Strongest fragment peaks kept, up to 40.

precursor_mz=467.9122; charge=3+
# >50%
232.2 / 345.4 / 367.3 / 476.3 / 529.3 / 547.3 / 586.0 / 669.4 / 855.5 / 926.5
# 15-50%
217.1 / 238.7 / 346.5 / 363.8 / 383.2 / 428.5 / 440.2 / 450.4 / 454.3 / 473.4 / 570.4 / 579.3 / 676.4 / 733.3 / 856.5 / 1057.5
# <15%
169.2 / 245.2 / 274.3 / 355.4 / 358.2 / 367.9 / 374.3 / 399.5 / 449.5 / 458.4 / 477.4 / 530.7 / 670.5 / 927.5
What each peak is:
* 232.2 = y2
* 345.4 = y3
* 476.3 = y4
* 238.7 = y4 2+
* 547.3 = y5
* 274.3 = y5 2+
* 676.4 = y6
* 733.3 = y7
* 367.3 = y7 2+
* 579.3 = y11 2+
* 245.2 = b2
* 374.3 = b3
* 473.4 = b4
* 570.4 = b5
* 669.4 = b6
* 363.8 = b7 2+
* 855.5 = b8
* 428.5 = b8 2+
* 926.5 = b9
* 1057.5 = b10
* 586.0 = b11 2+
* 358.2 = y7-H2O 2+
* 217.1 = a2
* 529.3 = b10 2+ or y5-H2O
* 477.4 = y4 13C
* 670.5 = b6 13C
* 856.5 = b8 13C
* 927.5 = b9 13C
Assignment: LMEVPVGEAMLGR [very strong]
Modified residues: none
Bonds covered: 10 of 12
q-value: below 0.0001
Precursor neutral mass: 1400.715 Da
Order not fixed by the main ion series: L1-M2, G12-R13

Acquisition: Species in the dataset: Bathymodiolus thermophilus and Bathymodiolus azoricus. Experimental condition: material: gill tissue. Proteins were proteolysed with trypsin. Expect fragment mass errors of up to 0.5 m/z.